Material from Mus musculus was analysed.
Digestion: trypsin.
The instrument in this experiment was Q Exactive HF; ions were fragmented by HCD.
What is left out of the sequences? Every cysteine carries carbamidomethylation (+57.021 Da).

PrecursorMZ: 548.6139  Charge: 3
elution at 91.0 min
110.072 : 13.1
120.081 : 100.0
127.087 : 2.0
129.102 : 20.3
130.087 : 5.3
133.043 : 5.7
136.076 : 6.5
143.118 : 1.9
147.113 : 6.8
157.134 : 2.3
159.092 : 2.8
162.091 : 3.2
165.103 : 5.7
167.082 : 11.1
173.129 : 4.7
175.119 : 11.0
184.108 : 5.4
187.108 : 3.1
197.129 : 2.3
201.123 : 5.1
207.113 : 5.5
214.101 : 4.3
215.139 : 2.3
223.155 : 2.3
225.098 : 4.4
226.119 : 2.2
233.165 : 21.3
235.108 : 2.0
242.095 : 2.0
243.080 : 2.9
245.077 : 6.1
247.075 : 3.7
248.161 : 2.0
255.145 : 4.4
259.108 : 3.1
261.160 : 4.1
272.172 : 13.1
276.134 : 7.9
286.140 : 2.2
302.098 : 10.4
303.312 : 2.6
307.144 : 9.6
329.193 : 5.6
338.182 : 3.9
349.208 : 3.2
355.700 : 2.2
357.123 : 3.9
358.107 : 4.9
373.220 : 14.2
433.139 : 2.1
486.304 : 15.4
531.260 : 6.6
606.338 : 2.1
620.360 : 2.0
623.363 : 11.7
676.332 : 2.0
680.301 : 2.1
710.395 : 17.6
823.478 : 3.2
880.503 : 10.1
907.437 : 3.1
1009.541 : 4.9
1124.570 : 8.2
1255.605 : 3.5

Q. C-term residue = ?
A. Arginine (R)

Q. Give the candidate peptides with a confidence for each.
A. IFQMDEGLSHITPR [99%]

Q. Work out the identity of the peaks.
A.
* 175.119 = y1
* 272.172 = y2
* 373.220 = y3
* 486.304 = y4
* 623.363 = y5
* 710.395 = y6
* 355.700 = y6++
* 823.478 = y7
* 880.503 = y8
* 1009.541 = y9
* 1124.570 = y10
* 1255.605 = y11
* 261.160 = b2
* 255.145 = y2-NH3
* 606.338 = y5-NH3
* 233.165 = a2
* 173.129 = internal LS-CO
* 197.129 = internal IT-H2O
* 201.123 = internal LS
* 215.139 = internal IT
* 225.098 = internal SH
* 245.077 = internal DE
* 247.075 = internal MD
* 276.134 = internal FQ
* 302.098 = internal DEG
* 338.182 = internal LSH
* 433.139 = internal MDEG
* 110.072 = immonium H
* 120.081 = immonium F